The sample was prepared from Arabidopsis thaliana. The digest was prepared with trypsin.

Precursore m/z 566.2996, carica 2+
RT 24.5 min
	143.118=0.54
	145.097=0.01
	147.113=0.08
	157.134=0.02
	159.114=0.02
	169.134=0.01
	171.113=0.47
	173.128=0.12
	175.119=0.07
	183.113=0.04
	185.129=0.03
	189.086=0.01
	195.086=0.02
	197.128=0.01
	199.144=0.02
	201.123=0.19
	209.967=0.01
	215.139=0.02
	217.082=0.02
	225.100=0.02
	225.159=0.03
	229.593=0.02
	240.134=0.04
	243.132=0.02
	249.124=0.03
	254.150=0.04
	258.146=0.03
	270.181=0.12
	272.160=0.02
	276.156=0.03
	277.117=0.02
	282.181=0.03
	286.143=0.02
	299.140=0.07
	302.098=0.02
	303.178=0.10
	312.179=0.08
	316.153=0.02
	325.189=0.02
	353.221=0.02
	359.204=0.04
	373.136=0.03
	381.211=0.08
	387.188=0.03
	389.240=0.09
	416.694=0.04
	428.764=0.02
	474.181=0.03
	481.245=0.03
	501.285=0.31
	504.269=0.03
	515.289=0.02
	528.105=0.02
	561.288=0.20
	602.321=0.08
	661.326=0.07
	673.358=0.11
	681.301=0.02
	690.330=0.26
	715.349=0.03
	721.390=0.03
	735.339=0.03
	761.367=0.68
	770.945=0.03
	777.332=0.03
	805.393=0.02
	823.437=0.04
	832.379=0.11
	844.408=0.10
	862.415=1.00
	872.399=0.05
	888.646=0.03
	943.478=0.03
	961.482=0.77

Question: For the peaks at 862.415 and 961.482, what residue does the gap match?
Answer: The step is 99.067; valine (V) has residue mass 99.068 and matches it.

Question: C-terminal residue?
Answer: Lysine (K)

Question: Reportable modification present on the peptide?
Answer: No modification to report.

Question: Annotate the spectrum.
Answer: 862.415 (y_8), 961.482 (y_9), 761.367 (y_7), 143.118 (a_2), 171.113 (b_2), 690.330 (y_6), 561.288 (y_5), 201.123 (VT internal), 173.128 (VT-CO internal), 270.181 (b_3), 844.408 (y_8-H2O), 389.240 (y_3), 147.113 (y_1), 183.113 (VT-H2O internal), 254.150 (VTA-H2O internal), 481.245 (y_9++), 373.136 (AEGD internal), 943.478 (y_9-H2O), 258.146 (y_2-H2O), 504.269 (y_4), 276.156 (y_2), 353.221 (b_4-H2O), 302.098 (EGD internal), 272.160 (VTA internal), 199.144 (VV internal), 215.139 (IE-CO internal), 243.132 (IE internal)

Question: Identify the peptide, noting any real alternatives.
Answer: AVVTAEGDIEK
How sure: 0.99

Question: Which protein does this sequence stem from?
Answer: (thale cress) hypothetical protein (At5g12120, A0A178U7T2), residues 237 to 247 (not unique: other genes encoding it, 1).

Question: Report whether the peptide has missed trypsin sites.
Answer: No, none.

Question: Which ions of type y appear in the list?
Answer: y1, y2, y3, y4, y5, y6, y7, y8 and y9.